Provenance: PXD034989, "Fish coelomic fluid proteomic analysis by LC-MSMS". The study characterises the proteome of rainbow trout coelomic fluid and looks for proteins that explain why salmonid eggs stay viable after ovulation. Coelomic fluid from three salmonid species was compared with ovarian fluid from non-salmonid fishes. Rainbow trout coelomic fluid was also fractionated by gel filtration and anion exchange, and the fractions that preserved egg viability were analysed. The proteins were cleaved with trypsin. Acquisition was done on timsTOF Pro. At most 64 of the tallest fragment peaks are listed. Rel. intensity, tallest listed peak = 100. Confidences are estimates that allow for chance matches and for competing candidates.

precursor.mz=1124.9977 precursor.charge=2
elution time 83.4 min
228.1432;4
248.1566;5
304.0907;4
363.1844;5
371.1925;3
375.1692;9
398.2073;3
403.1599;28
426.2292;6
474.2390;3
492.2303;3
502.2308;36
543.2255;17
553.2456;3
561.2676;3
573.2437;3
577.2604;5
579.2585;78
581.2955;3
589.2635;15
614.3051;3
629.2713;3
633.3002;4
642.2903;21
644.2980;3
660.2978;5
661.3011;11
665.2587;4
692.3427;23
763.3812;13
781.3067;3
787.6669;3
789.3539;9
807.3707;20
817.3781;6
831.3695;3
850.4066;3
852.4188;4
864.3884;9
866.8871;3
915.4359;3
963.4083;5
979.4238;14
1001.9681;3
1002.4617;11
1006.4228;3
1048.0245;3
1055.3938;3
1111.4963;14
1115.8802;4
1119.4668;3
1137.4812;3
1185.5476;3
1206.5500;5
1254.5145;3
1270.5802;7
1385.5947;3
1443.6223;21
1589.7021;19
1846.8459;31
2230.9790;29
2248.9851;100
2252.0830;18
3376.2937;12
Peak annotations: y(2) +TK (248.1566) | y(3) +D (363.1844) | y(4) +E (492.2303) | y(5) +S (579.2585) | y(6) +I (692.3427) | y(7) +A (763.3812) | y(8) +S (850.4066) | y(12) (1270.5802) | y(13) +D (1385.5947) | y(15) +FG (1589.7021) | y(18) +VSA (1846.8459) | y(20)++ +GV (1001.9681) | b(3) +DMG (304.0907) | b(4) +V (403.1599) | b(5) +V (502.2308) | b(6) +S (589.2635) | b(7) +A (660.2978) | b(8) +F (807.3707) | b(9) +G (864.3884) | b(10) +D (979.4238) | b(12) +SA (1137.4812) | b(7)-H2O (642.2903) | b(8)-H2O (789.3539) | b(12)-H2O (1119.4668) | a(4) (375.1692) | a(5) (474.2390) | a(6) (561.2676) | prec (2248.9851)
ID: DMGVVSAFGDSADFSAISEDTK
Posterior probability: 99%
Modified residues: none
Chemical formula: C95H145N23O38S
Monoisotopic mass: 2247.9842 Da
Mass error: -1.5 ppm
Bonds covered: 17 of 21
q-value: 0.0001
Protein match: Alpha-1-antiproteinase-like protein (antiprot1, A0A8C7PFG9)
Neutral mass: 2247.981 Da
Residues whose order the peaks leave open: D1-M2, S11-A12, D13-F14, T21-K22